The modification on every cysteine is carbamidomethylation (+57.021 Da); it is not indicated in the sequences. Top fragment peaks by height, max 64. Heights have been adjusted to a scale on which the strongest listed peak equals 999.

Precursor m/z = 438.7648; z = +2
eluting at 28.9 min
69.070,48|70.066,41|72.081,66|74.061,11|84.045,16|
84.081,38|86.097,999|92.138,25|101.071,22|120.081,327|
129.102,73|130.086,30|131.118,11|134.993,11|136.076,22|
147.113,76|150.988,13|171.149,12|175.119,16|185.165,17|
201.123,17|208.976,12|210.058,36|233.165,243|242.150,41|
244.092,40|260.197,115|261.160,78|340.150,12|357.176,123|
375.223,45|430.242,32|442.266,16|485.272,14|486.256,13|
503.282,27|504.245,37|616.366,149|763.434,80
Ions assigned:
ion	m/z
y1	147.113
y2	260.197
y6	763.434
b2	242.150
b3	357.176
b4	504.245
y1-H2O	129.102
y1-NH3	130.086
b3-NH3	340.150
int. FL-CO	233.165
int. QD	244.092
int. FL	261.160
immonium Q-NH3	84.045
immonium K-NH3	84.081
immonium L/I	86.097
immonium Q	101.071
immonium F	120.081
ID: LQDFLLK, 0.45; LQDFLIK, 0.45
The I/L forms fit the peaks equally well.
Measured neutral mass: 875.515 Da

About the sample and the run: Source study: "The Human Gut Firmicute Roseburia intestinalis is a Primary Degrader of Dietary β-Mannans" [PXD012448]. The sample material stems from Roseburia intestinalis L1-82. Conditions of this sample: strain: L1-82; genome: PRJNA30005; medium: YCFA with 0.5% acetylated galactoglucomannan; time: mid-exponential phase. The protein sample was treated with trypsin for digestion. MS instrument: Q Exactive | fragmentation: HCD.